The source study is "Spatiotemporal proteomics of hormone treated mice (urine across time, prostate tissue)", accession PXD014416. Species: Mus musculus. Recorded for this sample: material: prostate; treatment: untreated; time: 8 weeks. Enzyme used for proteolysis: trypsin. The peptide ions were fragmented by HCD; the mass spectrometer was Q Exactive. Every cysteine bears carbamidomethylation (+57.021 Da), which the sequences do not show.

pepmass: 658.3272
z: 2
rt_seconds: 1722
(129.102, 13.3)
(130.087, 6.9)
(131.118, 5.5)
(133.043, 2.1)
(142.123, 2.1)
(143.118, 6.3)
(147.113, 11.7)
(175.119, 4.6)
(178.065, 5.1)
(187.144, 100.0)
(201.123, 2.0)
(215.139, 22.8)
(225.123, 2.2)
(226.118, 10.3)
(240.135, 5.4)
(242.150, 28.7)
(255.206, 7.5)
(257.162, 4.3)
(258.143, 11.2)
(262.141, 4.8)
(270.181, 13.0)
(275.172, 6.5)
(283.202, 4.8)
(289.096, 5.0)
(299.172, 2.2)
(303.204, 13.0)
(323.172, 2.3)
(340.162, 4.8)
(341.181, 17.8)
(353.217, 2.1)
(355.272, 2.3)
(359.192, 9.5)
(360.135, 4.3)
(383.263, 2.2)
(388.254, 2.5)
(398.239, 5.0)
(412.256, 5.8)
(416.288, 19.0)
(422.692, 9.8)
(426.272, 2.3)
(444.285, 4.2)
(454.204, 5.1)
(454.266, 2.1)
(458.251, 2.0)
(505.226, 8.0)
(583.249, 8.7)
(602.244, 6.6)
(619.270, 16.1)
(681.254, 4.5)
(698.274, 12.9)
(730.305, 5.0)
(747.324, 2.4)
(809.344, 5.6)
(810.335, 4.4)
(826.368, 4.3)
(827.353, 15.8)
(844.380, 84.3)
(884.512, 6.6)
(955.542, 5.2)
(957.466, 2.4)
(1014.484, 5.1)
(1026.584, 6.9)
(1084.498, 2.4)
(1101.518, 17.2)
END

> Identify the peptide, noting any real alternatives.
TLSGLPQNNEDK
Assignment confidence: almost certain
Close rivals: none

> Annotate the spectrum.
| m/z | ion |
|---|---|
| 129.102 | y1-H2O |
| 130.087 | y1-NH3 |
| 147.113 | y1 |
| 187.144 | a2 |
| 201.123 | internal-LS |
| 215.139 | b2 |
| 226.118 | internal-PQ |
| 240.135 | internal-LSG-H2O |
| 258.143 | internal-LSG |
| 262.141 | y2 |
| 340.162 | internal-PQN |
| 341.181 | b4-H2O |
| 359.192 | b4 |
| 422.692 | y7 2+ |
| 454.204 | internal-PQNN |
| 454.266 | b5-H2O |
| 505.226 | y4 |
| 583.249 | internal-PQNNE |
| 602.244 | y5-NH3 |
| 619.270 | y5 |
| 698.274 | internal-PQNNED |
| 730.305 | y6-NH3 |
| 747.324 | y6 |
| 826.368 | y7-H2O |
| 827.353 | y7-NH3 |
| 844.380 | y7 |
| 957.466 | y8 |
| 1014.484 | y9 |
| 1084.498 | y10-NH3 |
| 1101.518 | y10 |

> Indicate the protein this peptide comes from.
TRPM8 channel-associated factor 3 (Tcaf3, Q6QR59), residues 845 to 856.

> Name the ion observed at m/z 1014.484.
m/z 1014.484: y9, the last 9 residues (GLPQNNEDK), charge 1+.

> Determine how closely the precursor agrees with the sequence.
The calculated m/z comes out at 658.3281, for an error of -1.3 ppm.